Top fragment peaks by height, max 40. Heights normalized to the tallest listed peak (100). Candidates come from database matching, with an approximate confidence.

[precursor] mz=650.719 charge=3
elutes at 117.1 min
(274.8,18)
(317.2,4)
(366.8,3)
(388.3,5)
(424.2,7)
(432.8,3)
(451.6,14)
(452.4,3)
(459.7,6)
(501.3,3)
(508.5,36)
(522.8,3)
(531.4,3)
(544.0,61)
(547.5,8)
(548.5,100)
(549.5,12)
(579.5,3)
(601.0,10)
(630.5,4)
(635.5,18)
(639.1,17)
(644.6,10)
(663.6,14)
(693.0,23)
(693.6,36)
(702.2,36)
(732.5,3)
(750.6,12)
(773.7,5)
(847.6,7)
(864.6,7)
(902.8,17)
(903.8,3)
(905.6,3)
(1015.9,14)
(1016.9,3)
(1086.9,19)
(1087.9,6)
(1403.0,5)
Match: [+304.2071]-ILLEELANSDPK[+304.2071]
ID confidence: 99%
Mods: a TMTpro tag on the N-terminus and a TMTpro tag on K12
Monoisotopic mass: 1949.1330 Da
Backbone bonds with an ion: 8 of 11
From protein: Lysine-specific demethylase 2A (KDM2A, Q9Y2K7)
Protein positions: 494-505
Taxon: Homo sapiens
Residues whose order the peaks leave open: I1-E4
Fragment matches:
mz,ion
451.6,y1
548.5,y2
274.8,y2 2+
663.6,y3
750.6,y4
864.6,y5
432.8,y5 2+
773.7,b4
902.8,b5
1015.9,b6
508.5,b6 2+
1086.9,b7
544.0,b7 2+
601.0,b8 2+
1403.0,b10
702.2,b10 2+
732.5,y4-H2O
847.6,y5-NH3
635.5,b9-H2O 2+
693.0,b10-H2O 2+
644.6,b3 or b9 2+
452.4,y1 M+1
549.5,y2 M+1
903.8,b5 M+1
1016.9,b6 M+1
1087.9,b7 M+1

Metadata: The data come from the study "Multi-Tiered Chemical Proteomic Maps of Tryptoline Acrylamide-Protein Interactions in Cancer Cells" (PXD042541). The sample is from Homo sapiens. The sample: strain: Ramos; material: cells. The digest was prepared with trypsin. Fragmentation | CID. Low-resolution MS/MS; allow 0.5 m/z on fragment masses.